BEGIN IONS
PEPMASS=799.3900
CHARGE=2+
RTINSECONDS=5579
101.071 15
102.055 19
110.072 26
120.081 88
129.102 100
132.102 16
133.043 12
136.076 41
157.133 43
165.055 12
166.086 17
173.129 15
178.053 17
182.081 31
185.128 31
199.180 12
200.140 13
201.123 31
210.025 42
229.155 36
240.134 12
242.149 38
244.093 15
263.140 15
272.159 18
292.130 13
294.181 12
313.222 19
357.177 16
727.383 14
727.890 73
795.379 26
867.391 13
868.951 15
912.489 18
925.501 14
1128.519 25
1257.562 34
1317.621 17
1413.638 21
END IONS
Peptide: AIGVEGGFDLSEEKF, 0.90
Modifications: none
Elemental formula: C72H108N16O25
Bonds covered: 6 of 14
Source protein: Ubiquitin carboxyl-terminal hydrolase 5 (USP5, P45974)
Organism: Homo sapiens
Neutral mass: 1596.765 Da
Order not shown by the fragments: A1-I2, G6-E13
Fragment matches: 120.08 F immonium; 157.13 a2; 242.15 b3; 1257.56 y11; 185.13 b2; 1128.52 y10; 102.06 E immonium; 166.09 y1; 244.09 int(EGG); 294.18 y2

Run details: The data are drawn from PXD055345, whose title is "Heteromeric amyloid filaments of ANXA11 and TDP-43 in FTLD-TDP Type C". Origin (species): Homo sapiens. Conditions of this sample: material: prefrontal cortex, sarkosyl-insoluble filament extract; clinical group: FTLD-TDP type C; extract: sarkosyl-insoluble, chymotrypsin digest; fraction: 2. Enzyme: chymotrypsin. How were the spectra acquired? On Q Exactive Plus, using HCD.